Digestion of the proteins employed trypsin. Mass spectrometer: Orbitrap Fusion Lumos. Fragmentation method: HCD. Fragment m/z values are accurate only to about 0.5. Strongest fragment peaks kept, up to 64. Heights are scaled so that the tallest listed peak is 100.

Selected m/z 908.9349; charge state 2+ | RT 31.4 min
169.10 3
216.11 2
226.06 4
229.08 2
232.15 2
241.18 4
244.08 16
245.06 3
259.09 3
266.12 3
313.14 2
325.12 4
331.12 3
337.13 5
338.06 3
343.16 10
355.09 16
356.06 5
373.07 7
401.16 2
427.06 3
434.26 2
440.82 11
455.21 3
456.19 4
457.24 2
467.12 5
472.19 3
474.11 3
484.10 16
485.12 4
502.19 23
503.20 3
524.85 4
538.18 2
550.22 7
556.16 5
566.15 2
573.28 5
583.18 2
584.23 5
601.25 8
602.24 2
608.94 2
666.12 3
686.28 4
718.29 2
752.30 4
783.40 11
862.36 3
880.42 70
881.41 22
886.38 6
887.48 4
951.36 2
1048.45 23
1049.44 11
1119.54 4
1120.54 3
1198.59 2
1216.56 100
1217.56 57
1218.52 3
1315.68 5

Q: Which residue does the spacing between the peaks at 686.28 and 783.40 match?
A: Delta = 97.12; match: proline (P) (residue mass 97.05).

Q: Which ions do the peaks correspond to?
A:
- 331.12: y3 +PSK
- 686.28: y6 +PEE
- 783.40: y7 +P
- 880.42: y8 +P
- 440.82: y8^2
- 1048.45: y10 +PA
- 524.85: y10^2
- 1119.54: y11 +A
- 1216.56: y12 +P
- 608.94: y12^2
- 1315.68: y13 +V
- 259.09: b2 +EE
- 373.07: b3 +N
- 502.19: b4 +E
- 601.25: b5 +V
- 216.11: y2-H2O
- 313.14: y3-H2O
- 862.36: y8-H2O
- 1198.59: y12-H2O
- 241.18: b2-H2O
- 355.09: b3-H2O
- 484.10: b4-H2O
- 583.18: b5-H2O
- 584.23: b5-NH3
- 752.30: b7-NH3
- 474.11: a4
- 573.28: a5
- 503.20: b4+i
- 602.24: b5+i
- 881.41: y8+i
- 1049.44: y10+i
- 1120.54: y11+i
- 1217.56: y12+i

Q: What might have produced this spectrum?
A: EENEVPAPAPPPEEPSK
Confidence in the match: 98%
Alternatives: none